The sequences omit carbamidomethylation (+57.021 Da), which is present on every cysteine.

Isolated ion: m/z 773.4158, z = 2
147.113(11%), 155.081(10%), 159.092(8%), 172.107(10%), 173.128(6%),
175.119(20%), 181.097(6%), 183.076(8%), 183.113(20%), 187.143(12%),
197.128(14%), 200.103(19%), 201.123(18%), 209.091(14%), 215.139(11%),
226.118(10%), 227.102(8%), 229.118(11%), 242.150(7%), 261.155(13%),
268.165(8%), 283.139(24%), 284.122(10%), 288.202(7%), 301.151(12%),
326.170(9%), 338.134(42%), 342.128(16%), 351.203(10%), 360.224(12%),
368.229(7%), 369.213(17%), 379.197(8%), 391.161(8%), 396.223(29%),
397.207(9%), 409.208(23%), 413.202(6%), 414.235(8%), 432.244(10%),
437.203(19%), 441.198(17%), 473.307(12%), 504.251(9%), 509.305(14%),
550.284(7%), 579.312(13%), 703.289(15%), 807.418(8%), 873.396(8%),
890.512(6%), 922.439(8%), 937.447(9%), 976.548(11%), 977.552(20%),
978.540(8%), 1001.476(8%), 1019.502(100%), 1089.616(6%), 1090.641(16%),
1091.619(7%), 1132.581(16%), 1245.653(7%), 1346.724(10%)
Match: QATLIPDEVFDAVK, 0.99
Elemental formula: C70H112N16O23
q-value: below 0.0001
Species: Homo sapiens
Observed mass: 1544.817 Da
Stretches of unproven order: Q1-A2, E8-V9, D11-V13
Labelled peaks:
- 147.113: y1
- 432.244: y4
- 579.312: y5
- 807.418: y7
- 922.439: y8
- 1019.502: y9
- 1132.581: y10
- 1245.653: y11
- 1346.724: y12
- 200.103: b2
- 301.151: b3
- 414.235: b4
- 1001.476: y9-H2O
- 183.076: b2-NH3
- 283.139: b3-H2O
- 284.122: b3-NH3
- 396.223: b4-H2O
- 397.207: b4-NH3
- 509.305: b5-H2O
- 172.107: a2
- 326.170: IPD internal
- 342.128: PDE internal
- 441.198: PDEV internal
- 703.289: PDEVFD internal

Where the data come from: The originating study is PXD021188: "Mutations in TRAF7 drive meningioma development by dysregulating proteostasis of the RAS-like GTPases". The sample was obtained from Homo sapiens. Conditions of this sample: material: primary meningeal cells; extract: tryptic digest, total proteome. The protein sample was treated with trypsin for digestion. Instrument: Q Exactive HF.